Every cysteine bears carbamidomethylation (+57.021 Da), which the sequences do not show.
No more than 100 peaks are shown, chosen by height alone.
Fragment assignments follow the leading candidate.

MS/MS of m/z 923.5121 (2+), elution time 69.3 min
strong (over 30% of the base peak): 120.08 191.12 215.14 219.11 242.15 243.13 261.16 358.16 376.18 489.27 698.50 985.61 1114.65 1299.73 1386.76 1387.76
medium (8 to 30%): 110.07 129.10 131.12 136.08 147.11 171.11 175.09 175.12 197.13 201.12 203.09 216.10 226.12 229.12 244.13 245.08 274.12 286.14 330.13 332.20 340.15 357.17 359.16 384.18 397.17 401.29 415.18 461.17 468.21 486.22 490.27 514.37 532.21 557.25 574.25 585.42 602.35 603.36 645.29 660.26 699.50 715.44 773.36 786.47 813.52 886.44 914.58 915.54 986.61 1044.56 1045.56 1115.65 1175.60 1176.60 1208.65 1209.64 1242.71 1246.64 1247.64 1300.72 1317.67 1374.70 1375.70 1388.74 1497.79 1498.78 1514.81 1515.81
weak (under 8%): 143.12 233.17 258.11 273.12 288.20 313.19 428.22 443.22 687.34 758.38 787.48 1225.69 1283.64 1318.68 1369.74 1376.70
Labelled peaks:
y1 +R 175.12
y2 +L 288.20
y3 +L 401.29
y4 +L 514.37
y6 +IA 698.50
y7 +D 813.52
y8 +T 914.58
y9 +A 985.61
y10 +E 1114.65
y11 +Q 1242.71
y12 +G 1299.73
y13 +S 1386.76
y14 +Q 1514.81
b2 +AF 219.11
b3 +L 332.20
y11-NH3 1225.69
y13-NH3 1369.74
y14-NH3 1497.79
a2 191.12
int. QSG 273.12
immonium F 120.08
y6 M+1 699.50
y9 M+1 986.61
y10 M+1 1115.65
y12 M+1 1300.72
y13 M+1 1387.76
y14 M+1 1515.81
Interpretation: AFLQSGQEATDIALLLR (almost certain, 99%)
Modifications: none | Molecular formula: C82H136N22O26 | Theoretical neutral mass: 1844.9996 Da | Precursor mass error: +5.4 ppm | Backbone bonds with an ion: 14 of 16 | Protein: Dynactin subunit 1 (DCTN1, G1T926) | Precursor neutral mass: 1845.010 Da | Order taken from the database: A1-F2, I12-A13

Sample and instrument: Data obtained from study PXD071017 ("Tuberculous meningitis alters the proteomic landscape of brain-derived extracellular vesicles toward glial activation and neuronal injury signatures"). The sample derives from Oryctolagus cuniculus. Recorded for this sample: material: brain-derived extracellular vesicles. Protein digestion was performed with trypsin. Acquired on Orbitrap Exploris 240.